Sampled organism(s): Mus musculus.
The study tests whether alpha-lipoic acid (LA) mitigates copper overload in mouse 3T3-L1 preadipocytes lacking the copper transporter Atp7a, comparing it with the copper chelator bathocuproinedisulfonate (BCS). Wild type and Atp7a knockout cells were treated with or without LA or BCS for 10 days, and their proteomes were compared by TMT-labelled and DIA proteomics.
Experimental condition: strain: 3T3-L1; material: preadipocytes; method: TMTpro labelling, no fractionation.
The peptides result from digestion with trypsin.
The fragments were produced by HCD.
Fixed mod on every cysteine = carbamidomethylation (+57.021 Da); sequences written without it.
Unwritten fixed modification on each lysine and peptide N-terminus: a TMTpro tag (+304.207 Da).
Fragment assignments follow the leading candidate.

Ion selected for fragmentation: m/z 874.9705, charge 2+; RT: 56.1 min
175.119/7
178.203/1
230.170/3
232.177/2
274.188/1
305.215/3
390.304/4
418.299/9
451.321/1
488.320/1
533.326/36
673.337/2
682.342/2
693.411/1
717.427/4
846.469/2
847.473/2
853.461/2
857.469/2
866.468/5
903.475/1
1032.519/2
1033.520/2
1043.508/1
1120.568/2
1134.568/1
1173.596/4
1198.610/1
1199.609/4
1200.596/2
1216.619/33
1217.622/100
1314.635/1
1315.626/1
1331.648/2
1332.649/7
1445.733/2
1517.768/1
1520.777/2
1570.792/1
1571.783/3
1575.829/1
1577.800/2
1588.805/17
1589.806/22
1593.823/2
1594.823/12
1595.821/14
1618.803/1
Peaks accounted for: y1 175.119; y2 274.188; y4 488.320; y6 717.427; y7 846.469; y11 1216.619; y12 1331.648; b1 418.299; b2 533.326; b6 903.475; b7 1032.519; y11-H2O 1198.610; a1 390.304; whole tag 305.215; b7 isotope 1033.520
Leading candidate: LDPGSEETQTLVR (very high)
Molecular formula: C68[13C]7H126N18[15N]2O27; Calculated mass: 1747.9277 Da; Mass error: -0.7 ppm; Backbone bonds with an ion: 7 of 12; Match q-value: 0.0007; Taxon: Mus musculus